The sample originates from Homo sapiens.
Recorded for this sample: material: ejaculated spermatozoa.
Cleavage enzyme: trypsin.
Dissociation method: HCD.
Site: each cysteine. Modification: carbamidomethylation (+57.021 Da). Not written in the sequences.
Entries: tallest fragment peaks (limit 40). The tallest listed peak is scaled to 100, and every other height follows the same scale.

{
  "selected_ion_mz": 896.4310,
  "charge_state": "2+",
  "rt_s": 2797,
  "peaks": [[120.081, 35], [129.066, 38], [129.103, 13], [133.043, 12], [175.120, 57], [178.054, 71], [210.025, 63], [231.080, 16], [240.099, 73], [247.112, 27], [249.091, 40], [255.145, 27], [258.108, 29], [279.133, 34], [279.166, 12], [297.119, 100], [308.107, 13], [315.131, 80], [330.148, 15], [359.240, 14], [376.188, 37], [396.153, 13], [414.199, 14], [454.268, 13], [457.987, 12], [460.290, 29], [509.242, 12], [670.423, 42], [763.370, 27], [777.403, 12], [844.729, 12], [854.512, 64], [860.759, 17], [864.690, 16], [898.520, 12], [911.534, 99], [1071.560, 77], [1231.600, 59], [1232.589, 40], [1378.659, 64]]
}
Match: [Acetyl]-SQGVFCCGPSPLTAIR, 0.99
PTMs: acetylation on the N-terminus
Formula: C76H122N22O24S2
Precursor mass error: +1.7 ppm
Intensity explained: 60%
Source protein: Protein-glutamine gamma-glutamyltransferase 4 (TGM4, P49221)
Species: Homo sapiens
Assignments: 120.08 Imm-F; 133.04 Imm-C(cam); 175.12 y1; 240.10 b2-H2O; 258.11 b2; 297.12 b3-H2O; 308.11 int FC; 315.13 b3; 359.24 y3; 414.20 b4; 460.29 y4; 670.42 y6; 854.51 y8; 911.53 y9; 1071.56 y10; 1231.60 y11; 1378.66 y12